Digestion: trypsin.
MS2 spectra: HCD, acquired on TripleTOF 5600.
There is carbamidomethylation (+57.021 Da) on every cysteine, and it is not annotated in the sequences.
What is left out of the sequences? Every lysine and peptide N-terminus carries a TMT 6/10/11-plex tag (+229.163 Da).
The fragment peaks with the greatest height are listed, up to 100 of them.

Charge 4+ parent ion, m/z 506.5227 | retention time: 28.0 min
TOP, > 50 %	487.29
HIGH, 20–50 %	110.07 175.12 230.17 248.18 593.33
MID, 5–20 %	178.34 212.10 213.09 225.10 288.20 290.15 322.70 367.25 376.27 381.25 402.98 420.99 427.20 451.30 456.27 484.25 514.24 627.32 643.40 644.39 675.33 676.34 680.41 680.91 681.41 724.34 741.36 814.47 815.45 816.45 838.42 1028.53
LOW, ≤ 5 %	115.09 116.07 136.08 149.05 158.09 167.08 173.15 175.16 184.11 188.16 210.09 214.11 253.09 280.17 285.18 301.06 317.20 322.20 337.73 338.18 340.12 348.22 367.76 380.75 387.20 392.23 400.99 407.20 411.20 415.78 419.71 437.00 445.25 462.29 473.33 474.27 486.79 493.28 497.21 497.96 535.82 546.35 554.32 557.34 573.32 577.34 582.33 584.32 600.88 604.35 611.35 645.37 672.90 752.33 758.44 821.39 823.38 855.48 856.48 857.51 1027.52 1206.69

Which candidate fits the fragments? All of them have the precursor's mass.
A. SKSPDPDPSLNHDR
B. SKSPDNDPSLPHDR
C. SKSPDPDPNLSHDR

SKSPDPDPNLSHDR, listed as C.

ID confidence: very strong, 99%
Explained peaks:
| m/z | ion |
|---|---|
| 487.29 | b5²⁺ |
| 593.33 | b7²⁺ |
| 230.17 | intact tag |
| 175.12 | y1 |
| 110.07 | imm(H) |
| 514.24 | y4 |
| 381.25 | b3²⁺ |
| 627.32 | y5 |
| 741.36 | y6 |
| 838.42 | y7 |
| 212.10 | int. PN |
| 213.09 | int. PD |
| 427.20 | y3 |
| 290.15 | y2 |
| 225.10 | int. SH |
| 724.34 | y6-NH3 |
| 821.39 | y7-NH3 |
| 158.09 | y1-NH3 |
| 214.11 | y3²⁺ |
| 497.21 | y4-NH3 |
| 184.11 | int. PN-CO |
| 419.71 | y7²⁺ |
| 253.09 | int. HD |
| 411.20 | y7-NH3²⁺ |
| 337.73 | b2²⁺ |
| 338.18 | int. LSH |
| 317.20 | b1 |
| 535.82 | b6²⁺ |
| 340.12 | int. SHD |
| 584.32 | b7-H2O²⁺ |